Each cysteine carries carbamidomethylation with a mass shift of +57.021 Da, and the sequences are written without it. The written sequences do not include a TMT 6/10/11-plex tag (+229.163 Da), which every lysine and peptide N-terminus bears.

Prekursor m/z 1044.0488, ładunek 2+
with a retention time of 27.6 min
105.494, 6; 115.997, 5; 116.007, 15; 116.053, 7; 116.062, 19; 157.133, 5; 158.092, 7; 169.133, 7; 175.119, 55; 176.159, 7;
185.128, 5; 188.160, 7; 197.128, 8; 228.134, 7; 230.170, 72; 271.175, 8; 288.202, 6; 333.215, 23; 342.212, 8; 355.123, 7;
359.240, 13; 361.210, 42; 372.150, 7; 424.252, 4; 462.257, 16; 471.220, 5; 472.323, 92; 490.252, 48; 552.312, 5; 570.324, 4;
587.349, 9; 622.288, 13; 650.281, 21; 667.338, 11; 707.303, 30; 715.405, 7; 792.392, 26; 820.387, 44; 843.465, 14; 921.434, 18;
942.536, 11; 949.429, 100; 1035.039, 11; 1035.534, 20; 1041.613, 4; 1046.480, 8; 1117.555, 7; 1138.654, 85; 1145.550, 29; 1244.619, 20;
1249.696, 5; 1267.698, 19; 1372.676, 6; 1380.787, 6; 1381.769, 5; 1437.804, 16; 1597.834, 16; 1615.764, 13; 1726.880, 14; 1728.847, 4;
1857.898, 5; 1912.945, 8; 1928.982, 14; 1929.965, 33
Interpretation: MECGLEPVVQQDIAIR
Confidence: secure
Next best: n/a
Modifications: only the fixed ones | Formula: C86[13C]4H152N23[15N]O28S2 | Mass error: +3.7 ppm | Intensity explained: 88% | Bonds covered: 15 of 15
Annotated peaks: 175.119: y_1 | 288.202: y_2 | 359.240: y_3 | 472.323: y_4 | 587.349: y_5 | 715.405: y_6 | 843.465: y_7 | 942.536: y_8 | 1138.654: y_10 | 1267.698: y_11 | 1380.787: y_12 | 1437.804: y_13 | 1597.834: y_14 | 1726.880: y_15 | 361.210: b_1 | 490.252: b_2 | 650.281: b_3 | 707.303: b_4 | 820.387: b_5 | 949.429: b_6 | 1046.480: b_7 | 1145.550: b_8 | 1244.619: b_9 | 1372.676: b_10 | 1615.764: b_12 | 1728.847: b_13 | 158.092: y_1-17 | 271.175: y_2-17 | 342.212: y_3-17 | 570.324: y_5-17 | 1249.696: y_11-18 | 333.215: a_1 | 462.257: a_2 | 622.288: a_3 | 792.392: a_5 | 921.434: a_6 | 1117.555: a_8 | 1035.039: p-18(2+) | 1035.534: p-17(2+) | 157.133: int IA-28 | 169.133: int PV-28 | 185.128: int IA | 197.128: int PV | 228.134: int VQ | 372.150: int QQD | 424.252: int PVVQ | 471.220: int VQQD | 552.312: int PVVQQ | 667.338: int PVVQQD | 230.170: whole tag

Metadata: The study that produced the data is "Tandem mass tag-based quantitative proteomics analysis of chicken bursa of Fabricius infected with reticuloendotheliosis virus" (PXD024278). Sample origin: Gallus gallus. Sample details: strain: specific-pathogen-free chicken; material: bursa of Fabricius; fraction: 8. Proteins were proteolysed with trypsin. MS/MS on Q Exactive Plus, fragmentation by HCD.